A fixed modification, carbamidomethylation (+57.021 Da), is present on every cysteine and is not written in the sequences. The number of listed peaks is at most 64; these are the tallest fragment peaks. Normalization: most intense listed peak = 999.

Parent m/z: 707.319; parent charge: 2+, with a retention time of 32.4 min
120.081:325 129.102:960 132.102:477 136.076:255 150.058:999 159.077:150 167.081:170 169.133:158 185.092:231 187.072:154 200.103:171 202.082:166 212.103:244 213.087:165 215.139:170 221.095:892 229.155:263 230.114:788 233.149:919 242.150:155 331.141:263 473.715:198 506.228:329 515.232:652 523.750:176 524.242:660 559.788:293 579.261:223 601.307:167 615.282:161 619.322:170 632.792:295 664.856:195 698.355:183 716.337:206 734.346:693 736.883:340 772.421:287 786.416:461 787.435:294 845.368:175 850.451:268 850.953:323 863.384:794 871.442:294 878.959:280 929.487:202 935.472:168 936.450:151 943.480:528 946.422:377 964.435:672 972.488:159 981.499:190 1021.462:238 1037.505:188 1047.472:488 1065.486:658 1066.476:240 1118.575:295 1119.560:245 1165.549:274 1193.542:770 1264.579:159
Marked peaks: 150.058: y1 +M, 221.095: y2 +A, 619.322: b5, 734.346: b6 +D, 863.384: b7 +E, 964.435: b8 +T, 1065.486: b9 +T, 1193.542: b10 +Q, 1264.579: b11 +A, 632.792: b11²⁺, 331.141: y3-H2O, 601.307: b5-H2O, 716.337: b6-H2O, 946.422: b8-H2O, 473.715: b8-H2O²⁺, 1047.472: b9-H2O, 524.242: b9-H2O²⁺, 1165.549: a10, 120.081: imm(F)
Ranking:
- EFRSVDETTQAM: 0.99
Modified residues: none
Elemental formula: C58H92N16O23S
Share of listed intensity explained: 41%
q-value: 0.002
Protein: Splicing factor U2AF 65 kDa subunit (U2AF2, P26368)
Position in protein: 201-212
Species: Homo sapiens
Cleavage: one end was not made by the enzyme
Residues whose order the peaks leave open: E1-V5

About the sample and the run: The biological material was derived from Homo sapiens. Sample details: strain: HEK 293T; extract: chymotrypsin digest. Digestion enzyme: chymotrypsin. Spectra were acquired by HCD fragmentation; the instrument was Q Exactive.